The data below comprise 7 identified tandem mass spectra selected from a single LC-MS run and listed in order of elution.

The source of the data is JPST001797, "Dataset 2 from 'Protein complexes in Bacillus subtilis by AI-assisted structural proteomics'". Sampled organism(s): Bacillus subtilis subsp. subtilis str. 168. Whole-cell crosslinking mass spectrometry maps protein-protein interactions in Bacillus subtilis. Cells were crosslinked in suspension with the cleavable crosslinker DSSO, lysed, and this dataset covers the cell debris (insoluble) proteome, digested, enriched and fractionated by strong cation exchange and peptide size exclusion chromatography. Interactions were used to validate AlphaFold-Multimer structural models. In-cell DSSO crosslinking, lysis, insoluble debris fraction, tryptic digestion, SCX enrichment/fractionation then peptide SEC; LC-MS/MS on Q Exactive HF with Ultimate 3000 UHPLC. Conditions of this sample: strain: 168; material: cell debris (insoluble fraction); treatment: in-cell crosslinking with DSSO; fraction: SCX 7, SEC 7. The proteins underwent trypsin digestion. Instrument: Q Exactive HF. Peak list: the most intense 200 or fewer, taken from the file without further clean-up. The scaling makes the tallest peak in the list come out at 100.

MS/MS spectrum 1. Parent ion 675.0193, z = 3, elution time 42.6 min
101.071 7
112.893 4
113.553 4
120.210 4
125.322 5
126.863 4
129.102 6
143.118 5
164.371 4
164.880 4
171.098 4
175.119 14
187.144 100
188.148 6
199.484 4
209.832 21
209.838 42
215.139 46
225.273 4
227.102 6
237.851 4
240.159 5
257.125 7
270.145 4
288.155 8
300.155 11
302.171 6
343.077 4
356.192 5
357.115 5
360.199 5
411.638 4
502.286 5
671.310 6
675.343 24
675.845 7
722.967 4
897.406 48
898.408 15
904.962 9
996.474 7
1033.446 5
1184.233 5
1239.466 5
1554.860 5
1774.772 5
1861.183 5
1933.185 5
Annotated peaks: 175.119 = y1 | 671.310 = y5 | 897.406 = y7 | 996.474 = y8 | 904.962 = y16^2 | 215.139 = b2 | 302.171 = b3 | 502.286 = b5 | 187.144 = a2 | 227.102 = PE internal | 257.125 = QQ internal | 270.145 = LSS-H2O internal | 288.155 = LSS internal | 356.192 = VQQ internal | 101.071 = imm(Q) | 188.148 = a2 iso1 | 898.408 = y7 iso1
Top candidate: TLSSIIGVQQVPEEETHR, probable
Modifications: none; Monoisotopic mass: 2022.0382 Da; Precursor error: -1.0 ppm; Share of listed intensity explained: 57%

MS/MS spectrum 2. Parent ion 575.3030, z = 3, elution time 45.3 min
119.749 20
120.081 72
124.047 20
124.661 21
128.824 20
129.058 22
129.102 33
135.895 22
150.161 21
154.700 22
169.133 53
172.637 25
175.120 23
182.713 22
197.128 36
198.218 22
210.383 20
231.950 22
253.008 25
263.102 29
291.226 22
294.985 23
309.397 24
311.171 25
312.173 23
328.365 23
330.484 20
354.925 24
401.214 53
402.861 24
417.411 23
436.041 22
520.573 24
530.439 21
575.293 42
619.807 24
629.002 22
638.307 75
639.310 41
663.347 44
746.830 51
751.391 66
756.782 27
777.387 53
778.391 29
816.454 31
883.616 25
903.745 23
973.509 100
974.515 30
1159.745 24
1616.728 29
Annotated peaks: 175.120 = y1 | 401.214 = y3 | 663.347 = y5 | 777.387 = y6 | 973.509 = y8 | 638.307 = b5 | 751.391 = b6 | 311.171 = PVN internal | 639.310 = b5 iso1 | 778.391 = y6 iso1 | 974.515 = y8 iso1
Top candidate: C[+71.0371]HVNLIPVNYVPER, probable

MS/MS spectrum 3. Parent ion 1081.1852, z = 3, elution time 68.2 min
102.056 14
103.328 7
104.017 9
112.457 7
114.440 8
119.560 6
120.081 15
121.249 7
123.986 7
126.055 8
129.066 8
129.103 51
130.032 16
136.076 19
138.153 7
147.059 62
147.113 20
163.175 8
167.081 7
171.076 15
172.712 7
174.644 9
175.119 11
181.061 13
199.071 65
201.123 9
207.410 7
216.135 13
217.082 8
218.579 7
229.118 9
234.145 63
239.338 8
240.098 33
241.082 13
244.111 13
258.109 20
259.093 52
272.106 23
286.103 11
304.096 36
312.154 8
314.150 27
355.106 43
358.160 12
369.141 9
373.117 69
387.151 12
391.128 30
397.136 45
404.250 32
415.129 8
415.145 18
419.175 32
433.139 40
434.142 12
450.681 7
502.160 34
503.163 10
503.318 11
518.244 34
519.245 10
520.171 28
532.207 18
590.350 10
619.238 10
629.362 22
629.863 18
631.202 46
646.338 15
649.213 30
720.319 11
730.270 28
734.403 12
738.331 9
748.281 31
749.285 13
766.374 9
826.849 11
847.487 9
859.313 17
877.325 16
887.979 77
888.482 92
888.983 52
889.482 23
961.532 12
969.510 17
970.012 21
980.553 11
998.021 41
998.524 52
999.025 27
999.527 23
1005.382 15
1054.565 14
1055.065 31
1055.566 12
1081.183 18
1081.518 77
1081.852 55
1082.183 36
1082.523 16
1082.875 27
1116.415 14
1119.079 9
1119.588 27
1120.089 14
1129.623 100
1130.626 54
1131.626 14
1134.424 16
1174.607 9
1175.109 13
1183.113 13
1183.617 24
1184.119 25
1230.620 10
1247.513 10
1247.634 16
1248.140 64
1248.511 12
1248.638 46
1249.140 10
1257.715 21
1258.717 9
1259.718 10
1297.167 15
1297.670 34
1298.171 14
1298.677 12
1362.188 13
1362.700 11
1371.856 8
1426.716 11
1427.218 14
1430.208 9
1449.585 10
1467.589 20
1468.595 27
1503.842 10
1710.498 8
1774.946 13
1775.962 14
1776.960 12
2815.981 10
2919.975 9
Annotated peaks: 147.113 = y1 | 234.145 = y2 | 404.250 = y4 | 503.318 = y5 | 590.350 = y6 | 734.403 = y8 | 847.487 = y9 | 961.532 = y10 | 1129.623 = y12 | 1257.715 = y13 | 629.362 = y13^2 | 1503.842 = y15 | 1774.946 = y17 | 887.979 = y17^2 | 969.510 = y18^2 | 998.021 = y19^2 | 1054.565 = y20^2 | 1119.079 = y21^2 | 1183.113 = y22^2 | 1247.634 = y23^2 | 1297.167 = y24^2 | 217.082 = b2 | 391.128 = b3 | 520.171 = b4 | 649.213 = b5 | 748.281 = b6 | 877.325 = b7 | 1005.382 = b8 | 1134.424 = b9 | 1247.513 = b10 | 1467.589 = b12 | 129.103 = y1-H2O | 216.135 = y2-H2O | 1174.607 = y22-NH3^2 | 199.071 = b2-H2O | 373.117 = b3-H2O | 502.160 = b4-H2O | 631.202 = b5-H2O | 730.270 = b6-H2O | 859.313 = b7-H2O | 1116.415 = b9-H2O | 1449.585 = b12-H2O | 102.056 = a1 | 1081.183 = precursor^3 | 201.123 = IS internal | 229.118 = EV internal | 240.098 = EQ-H2O internal | 241.082 = EE-H2O internal | 244.111 = PC[+71.0371]-CO internal | 258.109 = EQ internal | 259.093 = EE internal | 272.106 = PC[+71.0371] internal | 304.096 = C[+71.0371]E internal | 358.160 = EEV internal | 369.141 = EQE-H2O internal | 387.151 = EQE internal | 415.129 = C[+71.0371]EE-H2O internal | 419.175 = PC[+71.0371]F internal | 433.139 = C[+71.0371]EE internal | 518.244 = PC[+71.0371]FV internal | 532.207 = C[+71.0371]EEV internal | 646.338 = PC[+71.0371]FVK internal | 120.081 = imm(F) | 136.076 = imm(Y) | 434.142 = C[+71.0371]EE internal iso1 | 503.163 = b4-H2O iso1 | 519.245 = PC[+71.0371]FV internal iso1 | 629.863 = y13^2 iso1 | 749.285 = b6 iso1 | 888.482 = y17^2 iso1 | 888.983 = y17^2 iso2 | 889.482 = y17^2 iso3 | 970.012 = y18^2 iso1 | 998.524 = y19^2 iso1 | 999.025 = y19^2 iso2 | 999.527 = y19^2 iso3 | 1055.065 = y20^2 iso1 | 1055.566 = y20^2 iso2 | 1130.626 = y12 iso1 | 1131.626 = y12 iso2 | 1175.109 = y22-NH3^2 iso1 | 1183.617 = y22^2 iso1 | 1184.119 = y22^2 iso2 | 1248.511 = b10 iso1 | 1258.717 = y13 iso1 | 1259.718 = y13 iso2 | 1297.670 = y24^2 iso1 | 1298.171 = y24^2 iso2 | 1298.677 = y24^2 iso3 | 1468.595 = b12 iso1 | 1775.962 = y17 iso1 | 1776.960 = y17 iso2
Top candidate: ESC[+71.0371]EEVEQELGYPC[+71.0371]FVKPANLGSSVGISK, probable

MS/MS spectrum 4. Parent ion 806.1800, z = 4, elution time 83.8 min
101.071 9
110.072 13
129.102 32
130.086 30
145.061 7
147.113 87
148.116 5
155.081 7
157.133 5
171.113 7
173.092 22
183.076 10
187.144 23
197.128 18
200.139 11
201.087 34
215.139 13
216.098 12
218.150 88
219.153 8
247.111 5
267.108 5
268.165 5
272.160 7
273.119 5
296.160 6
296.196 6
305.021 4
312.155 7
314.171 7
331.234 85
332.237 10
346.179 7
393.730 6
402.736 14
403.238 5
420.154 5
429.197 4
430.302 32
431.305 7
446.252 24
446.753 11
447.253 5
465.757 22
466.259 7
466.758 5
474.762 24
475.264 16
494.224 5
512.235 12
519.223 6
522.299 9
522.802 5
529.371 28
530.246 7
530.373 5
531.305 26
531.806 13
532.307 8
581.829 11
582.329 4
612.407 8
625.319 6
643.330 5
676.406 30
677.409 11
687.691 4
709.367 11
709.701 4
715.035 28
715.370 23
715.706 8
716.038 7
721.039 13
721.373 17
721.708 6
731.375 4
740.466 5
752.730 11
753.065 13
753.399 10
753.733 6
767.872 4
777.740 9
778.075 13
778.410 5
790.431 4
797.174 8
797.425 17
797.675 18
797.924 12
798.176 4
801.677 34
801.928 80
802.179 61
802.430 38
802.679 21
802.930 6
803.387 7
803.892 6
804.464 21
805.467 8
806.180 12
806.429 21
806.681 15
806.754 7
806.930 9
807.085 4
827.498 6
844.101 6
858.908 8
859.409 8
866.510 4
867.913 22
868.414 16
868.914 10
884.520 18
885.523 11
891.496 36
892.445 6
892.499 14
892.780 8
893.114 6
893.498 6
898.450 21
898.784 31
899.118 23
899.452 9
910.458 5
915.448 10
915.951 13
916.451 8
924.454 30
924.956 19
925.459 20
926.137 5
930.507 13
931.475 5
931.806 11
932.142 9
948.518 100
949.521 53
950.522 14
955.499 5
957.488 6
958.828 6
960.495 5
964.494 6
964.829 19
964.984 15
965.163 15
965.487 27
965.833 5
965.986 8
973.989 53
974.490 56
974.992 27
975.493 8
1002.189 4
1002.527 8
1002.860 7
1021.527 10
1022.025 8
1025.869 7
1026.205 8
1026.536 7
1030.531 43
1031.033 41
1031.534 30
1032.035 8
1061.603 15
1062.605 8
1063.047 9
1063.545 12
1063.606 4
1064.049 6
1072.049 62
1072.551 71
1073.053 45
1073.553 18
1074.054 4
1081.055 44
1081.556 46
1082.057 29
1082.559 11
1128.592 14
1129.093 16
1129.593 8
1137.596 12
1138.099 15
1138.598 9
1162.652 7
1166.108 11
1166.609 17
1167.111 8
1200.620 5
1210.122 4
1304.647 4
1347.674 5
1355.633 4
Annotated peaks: 147.113 = y1 | 218.150 = y2 | 331.234 = y3 | 430.302 = y4 | 529.371 = y5 | 676.406 = y6 | 804.464 = y7 | 402.736 = y7^2 | 891.496 = y8 | 446.252 = y8^2 | 948.518 = y9 | 474.762 = y9^2 | 1061.603 = y10 | 531.305 = y10^2 | 1162.652 = y11 | 581.829 = y11^2 | 201.087 = b2 | 314.171 = b3 | 429.197 = b4 | 530.246 = b5 | 643.330 = b6 | 957.488 = b9 | 1355.633 = b13 | 803.387 = b15^2 | 867.913 = b16^2 | 924.454 = b17^2 | 973.989 = b18^2 | 1030.531 = b19^2 | 1081.055 = b20^2 | 721.039 = b20^3 | 1137.596 = b21^2 | 1166.108 = b22^2 | 777.740 = b22^3 | 898.450 = b25^3 | 931.475 = b26^3 | 964.494 = b27^3 | 1002.189 = b28^3 | 1025.869 = b29^3 | 129.102 = y1-H2O | 130.086 = y1-NH3 | 200.139 = y2-H2O | 612.407 = y6-CH4SO | 740.466 = y7-CH4SO | 827.498 = y8-CH4SO | 884.520 = y9-CH4SO | 930.507 = y9-H2O | 465.757 = y9-H2O^2 | 522.299 = y10-H2O^2 | 183.076 = b2-H2O | 296.160 = b3-H2O | 512.235 = b5-H2O | 625.319 = b6-H2O | 858.908 = b16-H2O^2 | 915.448 = b17-H2O^2 | 964.984 = b18-H2O^2 | 1021.527 = b19-H2O^2 | 1072.049 = b20-H2O^2 | 1128.592 = b21-H2O^2 | 1200.620 = b23-H2O^2 | 173.092 = a2 | 801.677 = precursor-H2O^4 | 801.928 = precursor-NH3^4 | 806.180 = precursor^4 | 145.061 = GS internal | 155.081 = GP internal | 171.113 = LG internal | 187.144 = TL-CO internal | 197.128 = TL-H2O internal | 215.139 = TL internal | 216.098 = SQ internal | 247.111 = M(+15.99)V internal | 267.108 = HE internal | 272.160 = TLG internal | 273.119 = GSQ internal | 346.179 = M(+15.99)VV internal | 420.154 = GSQM(+15.99) internal | 101.071 = imm(Q) | 110.072 = imm(H) | 148.116 = y1 iso1 | 219.153 = y2 iso1 | 332.237 = y3 iso1 | 403.238 = y7^2 iso1 | 431.305 = y4 iso1 | 446.753 = y8^2 iso1 | 447.253 = y8^2 iso2 | 466.259 = y9-H2O^2 iso1 | 466.758 = y9-H2O^2 iso2 | 475.264 = y9^2 iso1 | 522.802 = y10-H2O^2 iso1 | 530.373 = y5 iso1 | 531.806 = y10^2 iso1 | 532.307 = y10^2 iso2 | 582.329 = y11^2 iso1 | 677.409 = y6 iso1 | 721.373 = b20^3 iso1 | 721.708 = b20^3 iso2 | 778.075 = b22^3 iso1 | 778.410 = b22^3 iso2 | 802.179 = precursor-NH3^4 iso1 | 802.430 = precursor-NH3^4 iso2 | 802.679 = precursor-NH3^4 iso3 | 803.892 = b15^2 iso1 | 805.467 = y7 iso1 | 806.429 = precursor^4 iso1 | 806.681 = precursor^4 iso2 | 806.930 = precursor^4 iso3 | 859.409 = b16-H2O^2 iso1 | 868.414 = b16^2 iso1 | 868.914 = b16^2 iso2 | 885.523 = y9-CH4SO iso1 | 892.499 = y8 iso1 | 893.498 = y8 iso2 | 898.784 = b25^3 iso1 | 899.118 = b25^3 iso2 | 899.452 = b25^3 iso3 | 915.951 = b17-H2O^2 iso1 | 916.451 = b17-H2O^2 iso2 | 924.956 = b17^2 iso1 | 925.459 = b17^2 iso2 | 931.806 = b26^3 iso1 | 932.142 = b26^3 iso2 | 949.521 = y9 iso1 | 950.522 = y9 iso2 | 965.487 = b18-H2O^2 iso1 | 965.986 = b18-H2O^2 iso2 | 974.490 = b18^2 iso1 | 974.992 = b18^2 iso2 | 975.493 = b18^2 iso3 | 1002.527 = b28^3 iso1 | 1002.860 = b28^3 iso2 | 1022.025 = b19-H2O^2 iso1 | 1026.205 = b29^3 iso1 | 1026.536 = b29^3 iso2 | 1031.033 = b19^2 iso1 | 1031.534 = b19^2 iso2 | 1032.035 = b19^2 iso3 | 1062.605 = y10 iso1 | 1063.606 = y10 iso2 | 1072.551 = b20-H2O^2 iso1 | 1073.053 = b20-H2O^2 iso2 | 1073.553 = b20-H2O^2 iso3 | 1081.556 = b20^2 iso1 | 1082.057 = b20^2 iso2 | 1082.559 = b20^2 iso3 | 1129.093 = b21-H2O^2 iso1 | 1129.593 = b21-H2O^2 iso2 | 1138.099 = b21^2 iso1 | 1138.598 = b21^2 iso2 | 1166.609 = b22^2 iso1 | 1167.111 = b22^2 iso2
Top candidate: EAIDTLKGEGPEDLHELVLTLGSQM(+15.99)VVLAK, secure
Modifications: oxidation on M25; Monoisotopic mass: 3220.6901 Da; Precursor error: +0.2 ppm; Share of listed intensity explained: 87%

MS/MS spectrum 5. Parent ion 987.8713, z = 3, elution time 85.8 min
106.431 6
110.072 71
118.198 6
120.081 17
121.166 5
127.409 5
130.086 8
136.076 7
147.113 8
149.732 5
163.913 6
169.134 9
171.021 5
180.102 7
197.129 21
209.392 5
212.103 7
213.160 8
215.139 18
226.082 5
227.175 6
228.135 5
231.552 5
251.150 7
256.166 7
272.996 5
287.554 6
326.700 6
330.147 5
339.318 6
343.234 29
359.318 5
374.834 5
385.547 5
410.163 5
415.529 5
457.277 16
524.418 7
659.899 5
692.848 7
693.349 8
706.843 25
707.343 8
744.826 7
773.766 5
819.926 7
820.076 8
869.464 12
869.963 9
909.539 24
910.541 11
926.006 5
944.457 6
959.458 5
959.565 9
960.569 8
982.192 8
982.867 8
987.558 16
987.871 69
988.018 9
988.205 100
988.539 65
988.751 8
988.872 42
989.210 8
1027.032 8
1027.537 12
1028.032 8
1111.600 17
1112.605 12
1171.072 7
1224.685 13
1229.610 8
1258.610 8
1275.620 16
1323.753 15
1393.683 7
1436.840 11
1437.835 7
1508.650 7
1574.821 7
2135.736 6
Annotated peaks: 147.113 = y1 | 343.234 = y3 | 457.277 = y4 | 909.539 = y8 | 1111.600 = y10 | 1224.685 = y11 | 1323.753 = y12 | 1436.840 = y13 | 1275.620 = b12 | 706.843 = b13^2 | 819.926 = b15^2 | 869.464 = b16^2 | 926.006 = b17^2 | 1027.032 = b19^2 | 130.086 = y1-NH3 | 215.139 = a2 | 982.192 = precursor-NH3^3 | 987.871 = precursor^3 | 169.134 = PV-CO internal | 197.129 = PV internal | 212.103 = NP internal | 213.160 = LV internal | 227.175 = LL internal | 228.135 = LN internal | 251.150 = HL internal | 110.072 = imm(H) | 120.081 = imm(F) | 707.343 = b13^2 iso1 | 869.963 = b16^2 iso1 | 910.541 = y8 iso1 | 988.205 = precursor^3 iso1 | 988.539 = precursor^3 iso2 | 988.872 = precursor^3 iso3 | 1027.537 = b19^2 iso1 | 1028.032 = b19^2 iso2 | 1112.605 = y10 iso1 | 1437.835 = y13 iso1
Top candidate: ELGQDKADIFSAHLLVLSDPELLNPVK, probable
Modifications: none; Monoisotopic mass: 2960.5859 Da; Precursor error: +2.1 ppm; Share of listed intensity explained: 71%

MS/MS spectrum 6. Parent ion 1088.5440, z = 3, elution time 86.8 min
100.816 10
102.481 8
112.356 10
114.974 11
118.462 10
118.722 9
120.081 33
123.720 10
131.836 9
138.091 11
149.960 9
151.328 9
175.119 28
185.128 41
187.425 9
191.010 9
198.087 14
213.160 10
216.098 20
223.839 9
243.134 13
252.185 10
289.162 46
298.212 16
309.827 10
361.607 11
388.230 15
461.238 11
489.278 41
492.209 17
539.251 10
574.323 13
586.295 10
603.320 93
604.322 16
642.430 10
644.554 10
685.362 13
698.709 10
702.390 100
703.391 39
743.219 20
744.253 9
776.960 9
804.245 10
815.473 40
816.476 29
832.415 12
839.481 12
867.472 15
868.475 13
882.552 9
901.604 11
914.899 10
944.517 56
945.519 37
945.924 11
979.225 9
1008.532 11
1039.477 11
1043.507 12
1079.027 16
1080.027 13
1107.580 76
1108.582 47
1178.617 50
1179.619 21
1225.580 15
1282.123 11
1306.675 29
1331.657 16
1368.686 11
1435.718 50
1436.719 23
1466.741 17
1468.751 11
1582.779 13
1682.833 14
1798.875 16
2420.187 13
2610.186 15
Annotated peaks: 175.119 = y1 | 289.162 = y2 | 388.230 = y3 | 489.278 = y4 | 603.320 = y5 | 702.390 = y6 | 815.473 = y7 | 944.517 = y8 | 1107.580 = y9 | 1178.617 = y10 | 1306.675 = y11 | 1435.718 = y12 | 1582.779 = y13 | 185.128 = b2 | 298.212 = b3 | 574.323 = b5 | 867.472 = b8 | 1466.741 = b13 | 1043.507 = b18^2 | 1079.027 = b19^2 | 586.295 = y5-NH3 | 685.362 = y6-NH3 | 832.415 = b15-H2O^2 | 839.481 = a8 | 198.087 = NT-H2O internal | 213.160 = IV internal | 216.098 = NT internal | 243.134 = LE internal | 461.238 = ALEF internal | 492.209 = NTFE internal | 120.081 = imm(F) | 604.322 = y5 iso1 | 703.391 = y6 iso1 | 816.476 = y7 iso1 | 868.475 = b8 iso1 | 945.519 = y8 iso1 | 1108.582 = y9 iso1 | 1179.619 = y10 iso1 | 1436.719 = y12 iso1
Top candidate: IALEFVGHPQC[+71.0371]TVNTFEQAYEIVNTVNR, probable

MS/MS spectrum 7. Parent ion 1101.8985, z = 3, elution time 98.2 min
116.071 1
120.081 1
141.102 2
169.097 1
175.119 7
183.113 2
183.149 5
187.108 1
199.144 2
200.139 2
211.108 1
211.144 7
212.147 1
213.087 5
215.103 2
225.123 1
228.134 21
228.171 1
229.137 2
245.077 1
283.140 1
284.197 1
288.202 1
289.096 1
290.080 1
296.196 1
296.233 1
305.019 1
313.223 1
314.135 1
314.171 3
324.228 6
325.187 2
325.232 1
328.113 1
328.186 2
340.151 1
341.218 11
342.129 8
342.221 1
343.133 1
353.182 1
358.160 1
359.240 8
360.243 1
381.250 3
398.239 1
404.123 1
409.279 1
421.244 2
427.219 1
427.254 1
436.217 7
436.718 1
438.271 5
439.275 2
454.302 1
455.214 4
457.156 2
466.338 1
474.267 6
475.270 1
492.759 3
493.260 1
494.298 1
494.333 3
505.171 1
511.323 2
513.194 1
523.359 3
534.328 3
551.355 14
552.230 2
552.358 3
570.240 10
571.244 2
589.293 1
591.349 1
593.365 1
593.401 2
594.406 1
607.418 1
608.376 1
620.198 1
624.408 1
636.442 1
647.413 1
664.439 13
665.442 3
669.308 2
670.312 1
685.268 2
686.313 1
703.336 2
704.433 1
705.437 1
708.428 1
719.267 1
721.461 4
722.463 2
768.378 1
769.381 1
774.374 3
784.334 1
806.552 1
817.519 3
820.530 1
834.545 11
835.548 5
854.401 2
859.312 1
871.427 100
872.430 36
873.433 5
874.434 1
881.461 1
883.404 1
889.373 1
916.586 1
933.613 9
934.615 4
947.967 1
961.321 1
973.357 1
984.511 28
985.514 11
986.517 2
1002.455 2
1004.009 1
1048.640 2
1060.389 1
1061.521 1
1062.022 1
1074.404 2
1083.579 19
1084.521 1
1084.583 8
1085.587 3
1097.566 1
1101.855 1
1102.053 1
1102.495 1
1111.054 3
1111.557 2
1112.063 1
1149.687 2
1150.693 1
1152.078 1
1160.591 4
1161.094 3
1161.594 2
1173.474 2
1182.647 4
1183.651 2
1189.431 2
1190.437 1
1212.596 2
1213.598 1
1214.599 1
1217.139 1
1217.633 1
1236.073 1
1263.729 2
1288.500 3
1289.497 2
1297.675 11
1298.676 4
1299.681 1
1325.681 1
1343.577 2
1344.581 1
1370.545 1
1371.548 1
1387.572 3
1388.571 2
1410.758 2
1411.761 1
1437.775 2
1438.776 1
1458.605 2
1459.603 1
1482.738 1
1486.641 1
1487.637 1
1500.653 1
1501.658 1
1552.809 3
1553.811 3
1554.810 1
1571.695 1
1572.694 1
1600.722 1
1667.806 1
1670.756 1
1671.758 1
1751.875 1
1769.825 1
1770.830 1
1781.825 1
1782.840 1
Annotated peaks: 175.119 = y1 | 288.202 = y2 | 359.240 = y3 | 474.267 = y4 | 589.293 = y5 | 703.336 = y6 | 774.374 = y7 | 871.427 = y8 | 436.217 = y8^2 | 984.511 = y9 | 492.759 = y9^2 | 1083.579 = y10 | 1182.647 = y11 | 1297.675 = y12 | 1410.758 = y13 | 1751.875 = y16 | 228.134 = b2 | 341.218 = b3 | 438.271 = b4 | 551.355 = b5 | 664.439 = b6 | 721.461 = b7 | 834.545 = b8 | 933.613 = b9 | 1048.640 = b10 | 1149.687 = b11 | 1263.729 = b12 | 1437.775 = b13 | 1552.809 = b14 | 686.313 = y6-NH3 | 854.401 = y8-NH3 | 211.108 = b2-NH3 | 421.244 = b4-NH3 | 534.328 = b5-NH3 | 647.413 = b6-NH3 | 704.433 = b7-NH3 | 817.519 = b8-NH3 | 916.586 = b9-NH3 | 200.139 = a2 | 313.223 = a3 | 523.359 = a5 | 636.442 = a6 | 806.552 = a8 | 141.102 = PA-CO internal | 169.097 = PA internal | 183.149 = IP-CO internal | 187.108 = VD-CO internal | 199.144 = VV internal | 211.144 = IP internal | 213.087 = DP internal | 215.103 = VD internal | 245.077 = DE internal | 283.140 = PAN internal | 284.197 = IIG internal | 289.096 = NC[+71.0371] internal | 290.080 = C[+71.0371]D internal | 314.171 = DVV internal | 324.228 = IPI internal | 325.187 = NIP internal | 328.113 = DPD internal | 328.186 = IVD internal | 340.151 = DEI-H2O internal | 342.129 = PDE internal | 358.160 = DEI internal | 381.250 = PIIG internal | 404.123 = NC[+71.0371]D internal | 409.279 = VVIP internal | 427.254 = IDVV internal | 455.214 = PDEI internal | 457.156 = DPDE internal | 494.333 = PIIGI internal | 505.171 = DTNC[+71.0371] internal | 513.194 = PANDD internal | 570.240 = PDEID internal | 593.401 = PIIGIV internal | 669.308 = PDEIDV internal | 212.147 = IP internal iso1 | 229.137 = b2 iso1 | 325.232 = IPI internal iso1 | 342.221 = b3 iso1 | 343.133 = PDE internal iso1 | 360.243 = y3 iso1 | 436.718 = y8^2 iso1 | 439.275 = b4 iso1 | 475.270 = y4 iso1 | 493.260 = y9^2 iso1 | 552.358 = b5 iso1 | 571.244 = PDEID internal iso1 | 594.406 = PIIGIV internal iso1 | 665.442 = b6 iso1 | 670.312 = PDEIDV internal iso1 | 705.437 = b7-NH3 iso1 | 722.463 = b7 iso1 | 835.548 = b8 iso1 | 872.430 = y8 iso1 | 873.433 = y8 iso2 | 874.434 = y8 iso3 | 934.615 = b9 iso1 | 985.514 = y9 iso1 | 986.517 = y9 iso2 | 1084.583 = y10 iso1 | 1085.587 = y10 iso2 | 1150.693 = b11 iso1 | 1183.651 = y11 iso1 | 1298.676 = y12 iso1 | 1299.681 = y12 iso2 | 1411.761 = y13 iso1 | 1438.776 = b13 iso1 | 1553.811 = b14 iso1 | 1554.810 = b14 iso2
Top candidate: LNIPIIGIVDTNC[+71.0371]DPDEIDVVIPANDDAIR, probable